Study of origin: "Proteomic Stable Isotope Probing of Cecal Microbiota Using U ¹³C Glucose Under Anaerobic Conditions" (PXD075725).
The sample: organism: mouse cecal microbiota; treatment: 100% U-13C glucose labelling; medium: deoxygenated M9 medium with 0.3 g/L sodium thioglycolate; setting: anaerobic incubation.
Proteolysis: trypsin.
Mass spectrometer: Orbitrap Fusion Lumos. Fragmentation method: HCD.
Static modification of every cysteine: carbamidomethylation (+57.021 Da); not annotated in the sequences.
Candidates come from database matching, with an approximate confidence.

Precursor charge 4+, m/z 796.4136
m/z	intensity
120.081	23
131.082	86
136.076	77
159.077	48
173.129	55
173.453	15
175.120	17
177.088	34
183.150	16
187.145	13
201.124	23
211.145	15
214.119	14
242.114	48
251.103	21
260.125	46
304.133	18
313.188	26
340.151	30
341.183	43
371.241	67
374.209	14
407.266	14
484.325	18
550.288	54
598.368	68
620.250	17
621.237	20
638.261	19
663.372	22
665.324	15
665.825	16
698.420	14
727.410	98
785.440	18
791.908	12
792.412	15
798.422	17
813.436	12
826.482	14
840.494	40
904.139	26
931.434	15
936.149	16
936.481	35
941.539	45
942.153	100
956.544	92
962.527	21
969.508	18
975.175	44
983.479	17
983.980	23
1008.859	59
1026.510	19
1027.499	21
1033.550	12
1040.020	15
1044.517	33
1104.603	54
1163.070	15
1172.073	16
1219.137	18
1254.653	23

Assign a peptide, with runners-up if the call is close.
* SATVNSSVSDVEKYRDNIIYTLENLPVR, probability 0.99

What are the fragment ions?
131.08: a2
136.08: imm Y
159.08: b2
173.13: int TV-CO
175.12: y1
183.15: int LP-CO
201.12: int TV
211.15: int LP
214.12: int VN
242.11: b3-H2O
260.13: b3
341.18: b4-H2O
371.24: y3
484.33: y4
598.37: y5
727.41: y6
791.91: precursor-H2O++++
840.49: y7
904.14: y23+++
941.54: y8
942.15: y24+++
975.18: y25+++
983.48: b18++
983.98: b18++ 13C
1008.86: y26+++
1040.02: b19++
1104.60: y9
1163.07: b21-H2O++
1172.07: b21++
1219.14: y20++

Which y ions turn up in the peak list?
y1, y3, y4, y5, y6, y7, y8, y9, y20, y23, y24, y25 and y26.